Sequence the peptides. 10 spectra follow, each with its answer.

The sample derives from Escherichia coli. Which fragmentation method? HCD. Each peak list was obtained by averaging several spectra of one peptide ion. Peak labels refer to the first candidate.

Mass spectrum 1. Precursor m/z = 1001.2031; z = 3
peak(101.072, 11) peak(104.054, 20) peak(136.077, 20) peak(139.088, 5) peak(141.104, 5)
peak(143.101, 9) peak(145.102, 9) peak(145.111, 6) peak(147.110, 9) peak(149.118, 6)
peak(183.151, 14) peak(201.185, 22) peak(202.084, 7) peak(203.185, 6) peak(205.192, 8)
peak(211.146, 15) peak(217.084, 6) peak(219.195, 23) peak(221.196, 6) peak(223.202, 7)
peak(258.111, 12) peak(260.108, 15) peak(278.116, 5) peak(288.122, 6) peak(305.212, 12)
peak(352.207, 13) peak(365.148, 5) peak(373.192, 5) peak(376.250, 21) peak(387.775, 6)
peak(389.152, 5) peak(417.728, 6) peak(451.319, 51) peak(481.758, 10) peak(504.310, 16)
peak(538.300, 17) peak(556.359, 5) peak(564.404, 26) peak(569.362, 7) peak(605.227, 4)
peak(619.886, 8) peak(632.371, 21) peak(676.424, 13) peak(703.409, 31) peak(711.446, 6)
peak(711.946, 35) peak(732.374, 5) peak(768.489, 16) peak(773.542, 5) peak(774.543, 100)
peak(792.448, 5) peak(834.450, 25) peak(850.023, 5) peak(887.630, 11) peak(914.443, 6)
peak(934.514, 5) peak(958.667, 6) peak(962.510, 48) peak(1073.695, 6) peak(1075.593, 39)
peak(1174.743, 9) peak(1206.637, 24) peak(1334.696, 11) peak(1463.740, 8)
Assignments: 451.32 y_1; 564.40 y_2; 774.54 y_4; 387.78 y_4(2+); 887.63 y_5; 958.67 y_6; 1073.70 y_7; 1174.74 y_8; 376.25 b_1; 504.31 b_2; 632.37 b_3; 703.41 b_4; 834.45 b_5; 962.51 b_6; 1075.59 b_7; 1206.64 b_8; 1334.70 b_9; 1463.74 b_10; 934.51 a_6; 183.15 int. LP-CO; 202.08 int. SN; 211.15 int. LP; 217.08 int. ES; 258.11 int. QE; 260.11 int. MQ; 278.12 int. NY; 288.12 int. TDA; 365.15 int. SNY; 373.19 int. MQL; 389.15 int. MQE; 101.07 imm(Q); 104.05 imm(M); 136.08 imm(Y); 305.21 whole tag
Candidate: [+304.2054]-AQQAMQLMQESNYTDALPLLK[+304.2054]
P(correct): 99%
Modified residues: an iTRAQ 8-plex tag on the N-terminus and an iTRAQ 8-plex tag on K21

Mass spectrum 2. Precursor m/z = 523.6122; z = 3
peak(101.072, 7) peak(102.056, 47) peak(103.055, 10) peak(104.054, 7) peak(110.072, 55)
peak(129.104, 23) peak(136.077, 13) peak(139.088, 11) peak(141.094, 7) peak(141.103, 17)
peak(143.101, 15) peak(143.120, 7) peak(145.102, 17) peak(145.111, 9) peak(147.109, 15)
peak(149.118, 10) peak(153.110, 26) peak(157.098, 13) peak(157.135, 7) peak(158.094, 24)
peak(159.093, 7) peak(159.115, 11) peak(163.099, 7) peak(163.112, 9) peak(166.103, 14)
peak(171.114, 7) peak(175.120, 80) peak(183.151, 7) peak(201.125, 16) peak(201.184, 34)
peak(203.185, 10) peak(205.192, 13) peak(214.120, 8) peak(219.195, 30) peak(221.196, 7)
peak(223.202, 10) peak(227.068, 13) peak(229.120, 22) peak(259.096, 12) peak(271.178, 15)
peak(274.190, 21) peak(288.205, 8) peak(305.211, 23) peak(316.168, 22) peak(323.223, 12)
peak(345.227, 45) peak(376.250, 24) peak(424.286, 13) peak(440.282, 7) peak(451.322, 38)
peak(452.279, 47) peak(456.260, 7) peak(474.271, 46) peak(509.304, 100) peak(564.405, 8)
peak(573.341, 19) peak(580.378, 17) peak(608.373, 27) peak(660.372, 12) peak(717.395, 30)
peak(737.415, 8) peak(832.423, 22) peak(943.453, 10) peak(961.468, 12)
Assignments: 175.12 y_1; 288.21 y_2; 345.23 y_3; 474.27 y_4; 573.34 y_5; 660.37 y_6; 717.40 y_7; 832.42 y_8; 961.47 y_9; 452.28 b_1; 509.30 b_2; 608.37 b_3; 737.42 b_4; 158.09 y_1-NH3; 271.18 y_2-NH3; 456.26 y_4-H2O; 943.45 y_9-H2O; 424.29 a_1; 580.38 a_3; 129.10 int. GV-CO; 143.12 int. GL-CO; 157.10 int. GV; 171.11 int. GL; 201.13 int. VE-CO; 229.12 int. VE; 102.06 imm(E); 305.21 whole tag
Candidate: [+304.2054]-FGVEDGSVEGLR
P(correct): 99%
Modified residues: an iTRAQ 8-plex tag on the N-terminus

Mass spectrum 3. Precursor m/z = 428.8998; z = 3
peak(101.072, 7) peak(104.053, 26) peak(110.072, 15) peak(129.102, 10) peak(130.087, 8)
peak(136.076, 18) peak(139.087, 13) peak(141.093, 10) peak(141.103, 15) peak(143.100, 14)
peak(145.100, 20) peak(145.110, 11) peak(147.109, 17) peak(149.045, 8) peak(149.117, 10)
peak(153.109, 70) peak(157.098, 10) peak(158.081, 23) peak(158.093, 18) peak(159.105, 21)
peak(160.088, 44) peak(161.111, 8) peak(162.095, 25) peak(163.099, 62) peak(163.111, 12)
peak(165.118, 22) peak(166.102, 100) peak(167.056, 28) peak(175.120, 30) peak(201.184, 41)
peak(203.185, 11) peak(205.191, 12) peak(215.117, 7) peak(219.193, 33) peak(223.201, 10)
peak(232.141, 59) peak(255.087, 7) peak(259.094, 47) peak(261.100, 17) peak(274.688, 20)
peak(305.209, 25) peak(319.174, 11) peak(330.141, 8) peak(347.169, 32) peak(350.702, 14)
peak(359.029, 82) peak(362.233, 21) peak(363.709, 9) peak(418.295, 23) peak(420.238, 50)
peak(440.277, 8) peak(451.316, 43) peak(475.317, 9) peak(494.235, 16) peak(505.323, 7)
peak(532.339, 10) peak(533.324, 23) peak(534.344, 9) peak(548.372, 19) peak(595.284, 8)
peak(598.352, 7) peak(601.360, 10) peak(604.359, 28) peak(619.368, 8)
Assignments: 175.12 y_1; 232.14 y_2; 347.17 y_3; 494.24 y_4; 595.28 y_5; 418.30 b_1; 475.32 b_2; 532.34 b_3; 619.37 b_4; 158.09 y_1-NH3; 215.12 y_2-NH3; 330.14 y_3-NH3; 601.36 b_4-H2O; 305.21 whole tag
Candidate: [+304.2054]-IGGSATFN[+0.9840]GR
P(correct): 99%
Modified residues: an iTRAQ 8-plex tag on the N-terminus and deamidation on N8

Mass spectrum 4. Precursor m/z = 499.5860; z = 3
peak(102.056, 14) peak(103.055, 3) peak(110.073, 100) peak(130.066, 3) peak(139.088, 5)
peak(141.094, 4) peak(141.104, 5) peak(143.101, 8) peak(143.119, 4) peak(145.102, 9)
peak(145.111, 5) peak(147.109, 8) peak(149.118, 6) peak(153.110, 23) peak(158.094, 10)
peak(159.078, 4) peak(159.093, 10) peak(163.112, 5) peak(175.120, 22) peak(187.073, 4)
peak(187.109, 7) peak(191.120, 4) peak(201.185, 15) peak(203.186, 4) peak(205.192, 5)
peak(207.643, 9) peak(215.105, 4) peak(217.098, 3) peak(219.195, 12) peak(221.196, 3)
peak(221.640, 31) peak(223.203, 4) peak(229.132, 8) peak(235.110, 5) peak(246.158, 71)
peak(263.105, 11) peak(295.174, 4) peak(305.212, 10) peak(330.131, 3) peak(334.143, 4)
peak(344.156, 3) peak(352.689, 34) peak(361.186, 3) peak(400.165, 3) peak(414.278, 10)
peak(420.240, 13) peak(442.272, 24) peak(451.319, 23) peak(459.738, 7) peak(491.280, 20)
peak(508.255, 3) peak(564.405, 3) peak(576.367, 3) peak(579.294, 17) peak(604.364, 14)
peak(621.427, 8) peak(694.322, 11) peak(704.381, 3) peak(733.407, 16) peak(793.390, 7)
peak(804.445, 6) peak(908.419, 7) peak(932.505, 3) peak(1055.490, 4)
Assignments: 175.12 y_1; 246.16 y_2; 361.19 y_3; 508.26 y_4; 579.29 y_5; 694.32 y_6; 793.39 y_7; 908.42 y_8; 1055.49 y_9; 442.27 b_1; 221.64 b_1(2+); 295.17 b_2(2+); 352.69 b_3(2+); 459.74 b_5(2+); 158.09 y_1-NH3; 229.13 y_2-NH3; 344.16 y_3-NH3; 414.28 a_1; 159.08 int. DA-CO; 187.07 int. DA; 187.11 int. DV-CO; 215.11 int. DV; 235.11 int. FD-CO; 263.11 int. FD; 330.13 int. DVD; 334.14 int. DAF; 110.07 imm(H); 305.21 whole tag
Candidate: [+304.2054]-HFDVDAFDAR
P(correct): 99%
Modified residues: an iTRAQ 8-plex tag on the N-terminus

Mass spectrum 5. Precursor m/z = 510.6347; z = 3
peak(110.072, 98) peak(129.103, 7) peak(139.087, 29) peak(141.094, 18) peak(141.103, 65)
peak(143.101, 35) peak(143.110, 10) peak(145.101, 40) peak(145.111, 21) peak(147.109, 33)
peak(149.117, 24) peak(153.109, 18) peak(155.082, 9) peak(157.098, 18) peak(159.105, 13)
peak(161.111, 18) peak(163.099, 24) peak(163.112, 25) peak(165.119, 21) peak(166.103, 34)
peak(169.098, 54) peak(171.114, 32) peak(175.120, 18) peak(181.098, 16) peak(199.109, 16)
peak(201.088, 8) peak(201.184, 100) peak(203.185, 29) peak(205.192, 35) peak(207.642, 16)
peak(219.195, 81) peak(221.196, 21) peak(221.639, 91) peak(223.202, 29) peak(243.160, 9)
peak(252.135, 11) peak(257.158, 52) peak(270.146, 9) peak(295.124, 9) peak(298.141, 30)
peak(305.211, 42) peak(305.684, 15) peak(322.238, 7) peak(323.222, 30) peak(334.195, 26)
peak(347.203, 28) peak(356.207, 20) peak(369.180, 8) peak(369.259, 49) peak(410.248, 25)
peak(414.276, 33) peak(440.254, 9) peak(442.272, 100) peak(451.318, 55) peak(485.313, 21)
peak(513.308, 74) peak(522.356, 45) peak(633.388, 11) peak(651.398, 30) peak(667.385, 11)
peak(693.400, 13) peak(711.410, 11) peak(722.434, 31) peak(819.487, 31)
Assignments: 451.32 y_1; 522.36 y_2; 651.40 y_3; 722.43 y_4; 819.49 y_5; 410.25 y_5(2+); 442.27 b_1; 221.64 b_1(2+); 513.31 b_2; 257.16 b_2(2+); 305.68 b_3(2+); 711.41 b_4; 356.21 b_4(2+); 440.25 b_6(2+); 633.39 y_3-H2O; 693.40 b_4-H2O; 347.20 b_4-H2O(2+); 414.28 a_1; 485.31 a_2; 141.10 int. AP-CO; 169.10 int. AP; 171.11 int. PT-CO; 181.10 int. PT-H2O; 199.11 int. PT; 201.09 int. AE; 252.14 int. APT-H2O; 270.15 int. APT; 298.14 int. PAE; 369.18 int. PAEA; 110.07 imm(H); 305.21 whole tag
Candidate: [+304.2054]-HAPTPAEAK[+304.2054]
P(correct): 99%
Modified residues: an iTRAQ 8-plex tag on the N-terminus and an iTRAQ 8-plex tag on K9

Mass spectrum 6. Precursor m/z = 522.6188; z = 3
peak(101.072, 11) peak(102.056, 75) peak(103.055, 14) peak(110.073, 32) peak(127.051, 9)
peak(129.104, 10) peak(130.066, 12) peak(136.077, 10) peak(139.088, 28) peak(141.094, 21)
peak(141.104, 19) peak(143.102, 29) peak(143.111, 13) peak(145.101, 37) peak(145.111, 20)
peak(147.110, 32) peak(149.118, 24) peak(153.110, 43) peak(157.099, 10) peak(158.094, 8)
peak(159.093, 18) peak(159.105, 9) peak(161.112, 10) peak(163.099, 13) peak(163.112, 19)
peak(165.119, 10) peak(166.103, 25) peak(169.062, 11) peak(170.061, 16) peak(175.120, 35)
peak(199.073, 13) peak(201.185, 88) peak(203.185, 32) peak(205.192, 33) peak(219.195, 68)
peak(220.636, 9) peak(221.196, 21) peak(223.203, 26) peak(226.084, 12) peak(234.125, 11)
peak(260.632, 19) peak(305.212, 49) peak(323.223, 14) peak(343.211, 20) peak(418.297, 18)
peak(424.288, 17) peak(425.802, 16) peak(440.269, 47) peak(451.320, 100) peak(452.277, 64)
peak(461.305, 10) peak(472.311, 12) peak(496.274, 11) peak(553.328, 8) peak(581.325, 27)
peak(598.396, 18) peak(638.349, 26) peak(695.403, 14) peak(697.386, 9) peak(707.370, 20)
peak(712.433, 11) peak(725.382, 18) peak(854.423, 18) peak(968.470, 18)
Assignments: 451.32 y_1; 598.40 y_2; 712.43 y_3; 452.28 b_1; 581.33 b_2; 638.35 b_3; 725.38 b_4; 854.42 b_5; 968.47 b_6; 695.40 y_3-NH3; 707.37 b_4-H2O; 424.29 a_1; 553.33 a_2; 697.39 a_4; 102.06 imm(E); 305.21 whole tag
Candidate: [+304.2054]-FEGSENFK[+304.2054]
P(correct): 99%
Modified residues: an iTRAQ 8-plex tag on the N-terminus and an iTRAQ 8-plex tag on K8

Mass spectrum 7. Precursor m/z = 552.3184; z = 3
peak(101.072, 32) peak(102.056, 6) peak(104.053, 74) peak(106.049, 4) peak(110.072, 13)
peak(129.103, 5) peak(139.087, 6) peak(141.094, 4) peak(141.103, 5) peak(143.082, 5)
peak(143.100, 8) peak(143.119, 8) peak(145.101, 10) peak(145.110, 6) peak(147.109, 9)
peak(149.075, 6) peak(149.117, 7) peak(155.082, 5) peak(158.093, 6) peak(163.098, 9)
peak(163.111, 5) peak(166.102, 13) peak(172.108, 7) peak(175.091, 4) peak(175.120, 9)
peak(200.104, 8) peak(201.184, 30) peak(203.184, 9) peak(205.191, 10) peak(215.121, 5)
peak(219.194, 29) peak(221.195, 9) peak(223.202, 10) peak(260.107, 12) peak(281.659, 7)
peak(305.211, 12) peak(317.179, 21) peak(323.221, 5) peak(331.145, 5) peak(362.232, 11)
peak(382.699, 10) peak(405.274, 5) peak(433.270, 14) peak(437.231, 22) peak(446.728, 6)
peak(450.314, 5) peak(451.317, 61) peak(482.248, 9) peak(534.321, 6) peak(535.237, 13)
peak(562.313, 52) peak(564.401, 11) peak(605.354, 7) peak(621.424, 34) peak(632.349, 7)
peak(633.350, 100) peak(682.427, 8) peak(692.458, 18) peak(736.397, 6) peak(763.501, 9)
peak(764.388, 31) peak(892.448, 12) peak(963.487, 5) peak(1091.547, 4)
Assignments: 451.32 y_1; 564.40 y_2; 621.42 y_3; 692.46 y_4; 763.50 y_5; 362.23 b_1; 433.27 b_2; 562.31 b_3; 633.35 b_4; 764.39 b_5; 892.45 b_6; 963.49 b_7; 1091.55 b_9; 405.27 a_2; 534.32 a_3; 605.35 a_4; 736.40 a_5; 143.08 int. AA; 172.11 int. QA-CO; 200.10 int. QA; 260.11 int. MQ; 331.15 int. AMQ; 101.07 imm(Q); 102.06 imm(E); 104.05 imm(M); 305.21 whole tag
Candidate: [+304.2054]-GAEAMQAAGLK[+304.2054]
P(correct): 99%
Modified residues: an iTRAQ 8-plex tag on the N-terminus and an iTRAQ 8-plex tag on K11

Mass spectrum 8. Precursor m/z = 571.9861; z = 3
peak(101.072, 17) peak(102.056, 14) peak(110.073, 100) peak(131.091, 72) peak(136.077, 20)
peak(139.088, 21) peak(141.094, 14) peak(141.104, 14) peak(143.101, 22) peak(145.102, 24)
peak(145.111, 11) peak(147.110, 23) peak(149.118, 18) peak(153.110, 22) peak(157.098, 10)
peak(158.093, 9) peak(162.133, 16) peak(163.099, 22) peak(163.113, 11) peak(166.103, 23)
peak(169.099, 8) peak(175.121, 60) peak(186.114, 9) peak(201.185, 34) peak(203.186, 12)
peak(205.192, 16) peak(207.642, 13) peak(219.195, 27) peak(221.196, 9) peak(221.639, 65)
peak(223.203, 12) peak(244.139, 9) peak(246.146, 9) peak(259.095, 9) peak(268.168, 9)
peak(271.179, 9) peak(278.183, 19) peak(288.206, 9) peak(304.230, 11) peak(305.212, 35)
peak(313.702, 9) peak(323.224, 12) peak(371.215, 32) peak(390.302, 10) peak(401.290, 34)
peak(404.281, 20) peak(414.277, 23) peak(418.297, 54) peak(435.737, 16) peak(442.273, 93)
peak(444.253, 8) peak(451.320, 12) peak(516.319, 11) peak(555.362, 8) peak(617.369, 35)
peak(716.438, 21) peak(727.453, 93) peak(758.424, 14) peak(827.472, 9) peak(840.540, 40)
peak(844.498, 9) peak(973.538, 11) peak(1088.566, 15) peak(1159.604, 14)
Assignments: 175.12 y_1; 288.21 y_2; 401.29 y_3; 516.32 y_4; 617.37 y_5; 716.44 y_6; 844.50 y_7; 973.54 y_8; 1088.57 y_9; 1159.60 y_10; 442.27 b_1; 221.64 b_1(2+); 555.36 b_2; 278.18 b_2(2+); 313.70 b_3(2+); 371.22 b_4(2+); 435.74 b_5(2+); 158.09 y_1-NH3; 271.18 y_2-NH3; 827.47 y_7-NH3; 414.28 a_1; 101.07 imm(Q); 102.06 imm(E); 110.07 imm(H); 305.21 whole tag
Candidate: [+304.2054]-HIADEQVTDILR
P(correct): 99%
Modified residues: an iTRAQ 8-plex tag on the N-terminus

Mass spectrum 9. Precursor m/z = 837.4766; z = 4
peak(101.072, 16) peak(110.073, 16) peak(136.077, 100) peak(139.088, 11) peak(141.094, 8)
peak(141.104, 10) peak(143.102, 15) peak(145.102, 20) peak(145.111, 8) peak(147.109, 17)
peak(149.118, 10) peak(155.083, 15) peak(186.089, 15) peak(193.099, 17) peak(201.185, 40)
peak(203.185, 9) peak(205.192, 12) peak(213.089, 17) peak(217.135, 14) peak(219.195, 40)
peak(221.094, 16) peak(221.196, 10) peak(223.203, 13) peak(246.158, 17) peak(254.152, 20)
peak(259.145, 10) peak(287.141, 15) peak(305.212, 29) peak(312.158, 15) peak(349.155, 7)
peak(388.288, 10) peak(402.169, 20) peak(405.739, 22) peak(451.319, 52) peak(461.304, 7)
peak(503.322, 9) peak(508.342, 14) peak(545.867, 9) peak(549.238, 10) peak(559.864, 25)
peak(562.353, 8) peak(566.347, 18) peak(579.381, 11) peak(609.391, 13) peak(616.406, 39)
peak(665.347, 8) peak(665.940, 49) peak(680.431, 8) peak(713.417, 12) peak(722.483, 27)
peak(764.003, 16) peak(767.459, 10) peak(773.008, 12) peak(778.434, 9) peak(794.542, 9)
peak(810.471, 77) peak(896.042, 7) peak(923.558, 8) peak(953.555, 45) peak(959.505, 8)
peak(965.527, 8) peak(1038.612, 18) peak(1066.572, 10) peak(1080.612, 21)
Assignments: 451.32 y_1; 566.35 y_2; 713.42 y_3; 810.47 y_4; 405.74 y_4(2+); 923.56 y_5; 794.54 b_2; 503.32 b_4(2+); 559.86 b_5(2+); 616.41 b_6(2+); 665.94 b_7(2+); 722.48 b_8(2+); 773.01 b_9(2+); 896.04 b_11(2+); 953.56 b_12(2+); 1038.61 b_14(2+); 764.00 b_9-H2O(2+); 186.09 int. GQ; 193.10 int. GY-CO; 221.09 int. GY; 349.16 int. YGQ; 101.07 imm(Q); 136.08 imm(Y); 305.21 whole tag
Candidate: [+304.2054]-GK[+304.2054]PNIIVLTMDDLGYGQLPFDK[+304.2054]
P(correct): 99%
Modified residues: an iTRAQ 8-plex tag on the N-terminus, an iTRAQ 8-plex tag on K2 and an iTRAQ 8-plex tag on K22

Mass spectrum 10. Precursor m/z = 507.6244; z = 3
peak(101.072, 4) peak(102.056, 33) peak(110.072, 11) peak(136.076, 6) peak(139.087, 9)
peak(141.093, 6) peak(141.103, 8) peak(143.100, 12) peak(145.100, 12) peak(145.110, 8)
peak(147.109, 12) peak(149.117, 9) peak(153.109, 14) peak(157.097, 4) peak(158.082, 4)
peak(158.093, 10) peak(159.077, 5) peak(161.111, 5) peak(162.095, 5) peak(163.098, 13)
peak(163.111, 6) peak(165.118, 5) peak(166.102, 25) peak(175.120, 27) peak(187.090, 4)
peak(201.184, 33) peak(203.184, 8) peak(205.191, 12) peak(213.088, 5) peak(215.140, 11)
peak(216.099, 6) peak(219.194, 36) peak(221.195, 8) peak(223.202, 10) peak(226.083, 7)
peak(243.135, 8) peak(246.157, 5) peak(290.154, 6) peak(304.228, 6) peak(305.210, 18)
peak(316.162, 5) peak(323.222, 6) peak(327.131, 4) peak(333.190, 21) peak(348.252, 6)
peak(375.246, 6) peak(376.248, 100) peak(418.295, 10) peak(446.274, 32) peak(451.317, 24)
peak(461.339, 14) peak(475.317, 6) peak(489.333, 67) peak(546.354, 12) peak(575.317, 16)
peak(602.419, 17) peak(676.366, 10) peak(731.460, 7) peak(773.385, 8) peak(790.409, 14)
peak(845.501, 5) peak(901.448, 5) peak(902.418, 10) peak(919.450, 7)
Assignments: 175.12 y_1; 246.16 y_2; 333.19 y_3; 446.27 y_4; 575.32 y_5; 676.37 y_6; 790.41 y_7; 919.45 y_8; 376.25 b_1; 489.33 b_2; 602.42 b_3; 731.46 b_4; 845.50 b_5; 158.09 y_1-NH3; 316.16 y_3-NH3; 773.39 y_7-NH3; 901.45 y_8-H2O; 902.42 y_8-NH3; 348.25 a_1; 461.34 a_2; 159.08 int. SA; 215.14 int. LE-CO; 216.10 int. NT; 243.14 int. LE; 102.06 imm(E); 305.21 whole tag
Candidate: [+304.2054]-ALLENTELSAR
P(correct): 99%
Modified residues: an iTRAQ 8-plex tag on the N-terminus